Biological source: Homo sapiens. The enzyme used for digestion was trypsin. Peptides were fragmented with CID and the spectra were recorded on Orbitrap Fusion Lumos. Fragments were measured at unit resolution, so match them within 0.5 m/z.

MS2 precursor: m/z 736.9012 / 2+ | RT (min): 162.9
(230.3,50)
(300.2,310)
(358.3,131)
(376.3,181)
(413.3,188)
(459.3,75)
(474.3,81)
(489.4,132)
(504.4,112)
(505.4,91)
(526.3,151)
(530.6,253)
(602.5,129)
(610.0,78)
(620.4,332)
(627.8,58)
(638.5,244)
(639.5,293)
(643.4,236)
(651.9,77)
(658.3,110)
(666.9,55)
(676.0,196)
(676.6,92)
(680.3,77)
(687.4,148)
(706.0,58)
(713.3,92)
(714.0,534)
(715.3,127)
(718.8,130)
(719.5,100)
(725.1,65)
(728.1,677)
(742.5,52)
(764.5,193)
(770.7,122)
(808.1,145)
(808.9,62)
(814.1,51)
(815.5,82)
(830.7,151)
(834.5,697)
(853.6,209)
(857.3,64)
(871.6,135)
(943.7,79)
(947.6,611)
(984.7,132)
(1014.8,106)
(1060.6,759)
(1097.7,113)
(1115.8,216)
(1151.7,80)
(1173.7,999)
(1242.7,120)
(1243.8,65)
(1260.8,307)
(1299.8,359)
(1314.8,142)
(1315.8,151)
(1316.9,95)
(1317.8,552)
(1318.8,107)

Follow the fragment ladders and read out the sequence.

The 2+ precursor ion, m/z 736.9012, has neutral mass 1471.788 Da.

From the C-terminus, the y series, with water plus one proton (19.018) as its origin:
y? 300.2: +281.2 = an unresolved gap
y? 413.3: +113.1 = L/I
y? 526.3: +113.0 = L/I
y? 639.5: +113.2 = L/I
y? 853.6: +214.1 = a gap that could be D + V, or L/I + T
y? 1115.8: +262.2 = a gap that could be D + F, or D + M(+15.99), or M + M, or V + Y
Last y ion to whole peptide (MH+): 357.0 = Q with the terminal +229.16

b ladder, starting at 1.007 for a proton, read from the N-terminus:
b1 358.3: +357.3 = Q with the terminal +229.16
b2 505.4: +147.1 = F
b3 620.4: +115.0 = D
b4 719.5: +99.1 = V
b5 834.5: +115.0 = D
b6 947.6: +113.1 = L/I
b7 1060.6: +113.0 = L/I
b8 1173.7: +113.1 = L/I
b9 1260.8: +87.1 = S
b10 1317.8: +57.0 = G
From the last b ion to the whole peptide (MH+, less water): 137.0 = H

Assigned peptide (tmt)-QFDVDILISGH, theoretical mass 1471.787 Da. The ladders do not distinguish L from I.

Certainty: 0.99
Fragment assignments: 300.2 y3 | 413.3 y4 | 526.3 y5 | 639.5 y6 | 853.6 y8 | 1115.8 y10 | 358.3 b1 | 505.4 b2 | 620.4 b3 | 719.5 b4 | 834.5 b5 | 947.6 b6 | 1060.6 b7 | 1173.7 b8 | 1260.8 b9 | 1317.8 b10 | 602.5 b3-H2O | 1242.7 b9-H2O | 1299.8 b10-H2O | 728.1 parent-H2O++ | 1318.8 b10 isotope